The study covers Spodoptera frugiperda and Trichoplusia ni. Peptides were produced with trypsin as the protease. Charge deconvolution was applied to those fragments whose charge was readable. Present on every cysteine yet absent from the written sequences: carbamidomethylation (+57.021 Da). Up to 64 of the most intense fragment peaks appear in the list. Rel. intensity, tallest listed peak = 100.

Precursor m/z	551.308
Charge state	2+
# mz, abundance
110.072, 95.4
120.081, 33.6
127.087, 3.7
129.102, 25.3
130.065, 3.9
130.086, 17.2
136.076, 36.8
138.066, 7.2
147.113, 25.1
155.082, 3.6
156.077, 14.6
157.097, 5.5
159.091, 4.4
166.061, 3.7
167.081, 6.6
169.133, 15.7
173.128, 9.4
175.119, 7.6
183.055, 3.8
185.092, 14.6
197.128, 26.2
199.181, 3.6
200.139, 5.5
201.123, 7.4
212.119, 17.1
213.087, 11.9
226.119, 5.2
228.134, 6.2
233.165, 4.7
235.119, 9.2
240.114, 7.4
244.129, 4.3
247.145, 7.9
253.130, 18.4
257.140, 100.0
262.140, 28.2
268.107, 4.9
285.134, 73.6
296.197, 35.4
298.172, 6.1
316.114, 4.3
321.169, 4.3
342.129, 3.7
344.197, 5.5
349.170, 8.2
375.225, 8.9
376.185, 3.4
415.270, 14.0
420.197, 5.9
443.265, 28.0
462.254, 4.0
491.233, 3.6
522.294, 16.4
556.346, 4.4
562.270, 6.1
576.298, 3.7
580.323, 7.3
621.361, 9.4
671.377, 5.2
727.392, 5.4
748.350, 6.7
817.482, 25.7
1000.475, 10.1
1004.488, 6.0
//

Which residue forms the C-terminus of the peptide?
Residue: lysine (K).

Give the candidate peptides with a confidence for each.
HFPVVFIDK 0.99

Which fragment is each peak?
y1+ 147.113, y2+ 262.140, y3+ 375.225, y4+ 522.294, y5+ 621.361, y7+ 817.482, b2+ 285.134, b5+ 580.323, b6+ 727.392, y1-H2O+ 129.102, y1-NH3+ 130.086, y2-H2O+ 244.129, a2+ 257.140, internal PV-CO 169.133, internal PV 197.128, internal VF 247.145, internal PVV 296.197, internal FPV 344.197, internal FID 376.185, internal FPVV 443.265, internal PVVFI 556.346, internal PVVFID 671.377, imm(H) 110.072, imm(F) 120.081

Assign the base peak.
mz=257.140; ion=a2+; description=the first 2 residues (HF), charge 1+, minus CO